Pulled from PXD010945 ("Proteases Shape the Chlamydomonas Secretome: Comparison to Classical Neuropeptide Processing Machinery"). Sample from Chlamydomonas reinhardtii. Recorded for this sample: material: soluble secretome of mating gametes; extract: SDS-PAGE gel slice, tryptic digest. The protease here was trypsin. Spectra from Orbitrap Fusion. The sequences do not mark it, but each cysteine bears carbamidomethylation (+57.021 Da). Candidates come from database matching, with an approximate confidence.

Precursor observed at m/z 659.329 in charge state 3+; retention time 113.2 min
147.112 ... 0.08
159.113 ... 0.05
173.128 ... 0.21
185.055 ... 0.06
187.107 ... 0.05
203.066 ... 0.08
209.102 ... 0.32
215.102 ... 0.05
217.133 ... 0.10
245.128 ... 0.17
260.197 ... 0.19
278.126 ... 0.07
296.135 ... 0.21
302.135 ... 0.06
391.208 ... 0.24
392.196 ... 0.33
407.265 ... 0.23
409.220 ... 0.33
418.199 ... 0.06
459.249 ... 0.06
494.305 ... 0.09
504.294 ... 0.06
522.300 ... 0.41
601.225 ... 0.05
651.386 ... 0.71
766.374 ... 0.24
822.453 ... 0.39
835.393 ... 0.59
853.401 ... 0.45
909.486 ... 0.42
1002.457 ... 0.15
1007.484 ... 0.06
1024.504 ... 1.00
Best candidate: AHSLIEDSVDSGNPFFLK (very high, 99%)
Mods: none | Elemental formula: C89H134N22O29 | Theoretical neutral mass: 1974.9687 Da
Matched peaks: 147.11 [y1], 260.20 [y2], 407.27 [y3], 651.39 [y5], 822.45 [y7], 909.49 [y8], 1024.50 [y9], 209.10 [b2], 296.14 [b3], 409.22 [b4], 522.30 [b5], 766.37 [b7], 853.40 [b8], 1007.48 [y9-NH3], 278.13 [b3-H2O], 391.21 [b4-H2O], 504.29 [b5-H2O], 835.39 [b8-H2O], 418.20 [b8-H2O^2], 494.31 [a5], 159.11 [SV-CO internal], 185.06 [DS-H2O internal], 187.11 [SV internal], 203.07 [DS internal], 215.10 [VD internal], 217.13 [PF-CO internal], 245.13 [PF internal], 302.14 [DSV internal], 392.20 [PFF internal]